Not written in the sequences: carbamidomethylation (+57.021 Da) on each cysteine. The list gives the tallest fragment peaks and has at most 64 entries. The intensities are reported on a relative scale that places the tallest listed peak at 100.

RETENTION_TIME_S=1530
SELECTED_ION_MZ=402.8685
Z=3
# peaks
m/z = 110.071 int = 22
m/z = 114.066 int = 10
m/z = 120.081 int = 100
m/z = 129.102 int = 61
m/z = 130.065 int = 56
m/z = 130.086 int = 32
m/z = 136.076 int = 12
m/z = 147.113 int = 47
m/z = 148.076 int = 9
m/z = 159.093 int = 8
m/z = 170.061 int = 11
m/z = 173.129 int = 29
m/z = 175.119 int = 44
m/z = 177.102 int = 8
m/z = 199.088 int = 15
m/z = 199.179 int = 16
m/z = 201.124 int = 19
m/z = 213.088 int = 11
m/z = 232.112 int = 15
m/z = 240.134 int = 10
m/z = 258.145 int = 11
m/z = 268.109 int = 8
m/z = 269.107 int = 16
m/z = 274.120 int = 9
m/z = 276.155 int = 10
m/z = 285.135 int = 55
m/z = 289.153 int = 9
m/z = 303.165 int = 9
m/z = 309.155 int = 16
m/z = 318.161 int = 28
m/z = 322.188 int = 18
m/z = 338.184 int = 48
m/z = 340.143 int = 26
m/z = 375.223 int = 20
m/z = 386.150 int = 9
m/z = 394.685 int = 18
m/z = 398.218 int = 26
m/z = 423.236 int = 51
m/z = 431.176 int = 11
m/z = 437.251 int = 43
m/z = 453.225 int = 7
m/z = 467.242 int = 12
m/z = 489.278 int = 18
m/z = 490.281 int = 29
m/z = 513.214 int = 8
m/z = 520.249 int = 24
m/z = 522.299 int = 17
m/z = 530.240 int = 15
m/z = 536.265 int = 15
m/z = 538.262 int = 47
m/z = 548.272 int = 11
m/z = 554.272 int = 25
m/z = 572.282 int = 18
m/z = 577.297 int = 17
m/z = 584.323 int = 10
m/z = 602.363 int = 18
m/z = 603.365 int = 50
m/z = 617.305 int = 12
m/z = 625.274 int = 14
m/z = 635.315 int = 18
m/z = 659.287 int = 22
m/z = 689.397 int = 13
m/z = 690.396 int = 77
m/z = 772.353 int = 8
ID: FHLSSPDTFR
Chance of being right: 99%
Mods: none
Precursor mass error: +0.6 ppm
Backbone bonds with an ion: 7 of 9
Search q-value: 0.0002
Measured neutral mass: 1205.584 Da
Identified fragments: H immonium at 110.071, F immonium at 120.081, y1 at 175.119, b2 at 285.135, y5-18(2+) at 309.155, y5(2+) at 318.161, y2 at 322.188, internal HLS at 338.184, b3 at 398.218, y3 at 423.236, y8-17(2+) at 453.225, b4-18 at 467.242, y4-18 at 520.249, y4 at 538.262, b5-18 at 554.272, b5 at 572.282, y5-18 at 617.305, y5 at 635.315

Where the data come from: The sample derives from Scophthalmus maximus. Conditions of this sample: material: liver lipid droplets; time: 48 hours post-injection; treatment: PBS injection (control). For digestion, trypsin was used. Which instrument and fragmentation? Q Exactive HF and HCD.